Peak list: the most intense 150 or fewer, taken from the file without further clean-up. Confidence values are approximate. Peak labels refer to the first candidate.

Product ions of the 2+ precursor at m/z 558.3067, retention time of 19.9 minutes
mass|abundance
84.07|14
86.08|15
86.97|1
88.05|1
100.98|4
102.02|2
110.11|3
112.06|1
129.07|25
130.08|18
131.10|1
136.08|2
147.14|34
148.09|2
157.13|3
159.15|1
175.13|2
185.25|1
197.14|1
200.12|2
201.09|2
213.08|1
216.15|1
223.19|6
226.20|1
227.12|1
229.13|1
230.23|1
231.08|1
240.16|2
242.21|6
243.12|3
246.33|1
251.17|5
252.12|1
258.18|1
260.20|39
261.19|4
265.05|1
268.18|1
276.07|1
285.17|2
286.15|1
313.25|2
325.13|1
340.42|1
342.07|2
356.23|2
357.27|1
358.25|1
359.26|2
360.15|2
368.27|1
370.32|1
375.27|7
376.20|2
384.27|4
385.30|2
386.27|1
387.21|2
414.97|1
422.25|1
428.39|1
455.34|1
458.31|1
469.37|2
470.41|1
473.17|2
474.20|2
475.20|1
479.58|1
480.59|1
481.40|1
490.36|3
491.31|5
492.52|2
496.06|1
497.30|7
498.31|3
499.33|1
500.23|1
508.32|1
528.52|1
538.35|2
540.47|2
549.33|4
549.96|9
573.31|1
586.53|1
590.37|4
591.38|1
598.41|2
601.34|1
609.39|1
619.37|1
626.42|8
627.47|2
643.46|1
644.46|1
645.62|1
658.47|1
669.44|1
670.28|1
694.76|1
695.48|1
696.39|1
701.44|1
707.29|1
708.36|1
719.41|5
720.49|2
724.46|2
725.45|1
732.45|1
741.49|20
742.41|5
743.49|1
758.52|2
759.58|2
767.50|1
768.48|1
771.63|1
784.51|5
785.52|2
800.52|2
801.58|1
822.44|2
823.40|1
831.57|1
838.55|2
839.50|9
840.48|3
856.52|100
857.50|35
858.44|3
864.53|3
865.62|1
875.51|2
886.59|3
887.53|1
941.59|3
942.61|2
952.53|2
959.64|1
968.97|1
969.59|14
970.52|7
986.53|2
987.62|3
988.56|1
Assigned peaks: imm(L/I) = 86.08 | a1 or y1-H2O = 129.07 | y1 = 147.14 | y2-H2O = 242.21 | y2 = 260.20 | a3 = 356.23 | y3 = 375.27 | y3 isotope = 376.20 | b3 = 384.27 | a4 = 469.37 | y4 = 490.36 | b4 = 497.30 | b4 isotope = 498.31 | prec-H2O++ = 549.33 | b5 = 626.42 | b5 isotope = 627.47 | b6-NH3 = 724.46 | b6-NH3 isotope = 725.45 | b6 = 741.49 | b6 isotope = 742.41 | b7-NH3 = 839.50 | b7-NH3 isotope = 840.48 | b7 = 856.52 | b7 isotope = 857.50 | b8 = 969.59 | b8 isotope = 970.52
Candidate: RQVLEDDLK
Conf.: near certain, 99%
Mods: none
Molecular formula: C47H82N14O17
Share of listed intensity explained: 60%
Bond coverage: 6 of 8
Species: Toxoplasma gondii
Residues whose order the peaks leave open: R1-V3

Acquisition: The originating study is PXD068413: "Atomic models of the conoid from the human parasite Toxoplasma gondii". The sample comes from Toxoplasma gondii. The protease here was trypsin. MS used: Orbitrap Eclipse. Expect fragment mass errors of up to 0.5 m/z.